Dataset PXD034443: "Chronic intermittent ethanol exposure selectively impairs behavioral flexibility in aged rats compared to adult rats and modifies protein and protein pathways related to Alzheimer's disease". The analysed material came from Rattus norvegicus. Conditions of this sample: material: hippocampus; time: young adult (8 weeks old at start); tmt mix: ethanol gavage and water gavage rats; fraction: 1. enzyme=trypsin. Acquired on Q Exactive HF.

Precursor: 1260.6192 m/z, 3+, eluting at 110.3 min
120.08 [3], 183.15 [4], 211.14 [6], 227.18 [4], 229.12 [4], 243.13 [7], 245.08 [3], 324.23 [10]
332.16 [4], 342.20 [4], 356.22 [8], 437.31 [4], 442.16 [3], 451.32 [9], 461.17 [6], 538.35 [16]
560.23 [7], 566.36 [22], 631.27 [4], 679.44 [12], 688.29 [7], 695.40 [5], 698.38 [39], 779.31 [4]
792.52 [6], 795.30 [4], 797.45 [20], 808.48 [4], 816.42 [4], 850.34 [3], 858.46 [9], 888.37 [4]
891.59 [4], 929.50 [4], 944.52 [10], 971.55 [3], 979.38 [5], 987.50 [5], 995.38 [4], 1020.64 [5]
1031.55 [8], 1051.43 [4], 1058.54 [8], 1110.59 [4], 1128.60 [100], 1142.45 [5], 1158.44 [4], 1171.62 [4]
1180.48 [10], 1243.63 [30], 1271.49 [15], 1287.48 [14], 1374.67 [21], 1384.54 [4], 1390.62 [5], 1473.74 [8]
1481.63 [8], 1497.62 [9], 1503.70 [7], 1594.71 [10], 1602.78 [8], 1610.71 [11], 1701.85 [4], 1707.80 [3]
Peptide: QC(cam)DEFVAEYEP(ox)LLLEILVEVMDPSFVC(cam)SK(tmtpro)
P(correct): 0.99
Lower-ranked matches: -
PTMs: carbamidomethylation on C2, oxidation on P11, carbamidomethylation on C27 and a TMTpro tag on K29; Elemental formula: C163[13C]7H264N34[15N]2O54S3; Mass error: +0.0 ppm; Bond coverage: 20 of 28; Organism: Rattus norvegicus; Observed mass: 3778.836 Da; Residues whose order the peaks leave open: Q1-V6, L14-L17
Fragment matches: 120.08 = immonium F, 227.18 = internal LL, 229.12 = internal VE, 243.13 = internal LE, 245.08 = internal DE, 332.16 = internal PSF, 342.20 = internal LVE, 356.22 = internal LLE, 451.32 = y1, 538.35 = y2, 698.38 = y3, 779.31 = b6, 797.45 = y4, 850.34 = b7, 944.52 = y5, 979.38 = b8, 1031.55 = y6, 1110.59 = y7-H2O, 1128.60 = y7, 1142.45 = b9, 1243.63 = y8, 1271.49 = b10, 1374.67 = y9, 1384.54 = b11, 1473.74 = y10, 1497.62 = b12, 1602.78 = y11, 1610.71 = b13, 1701.85 = y12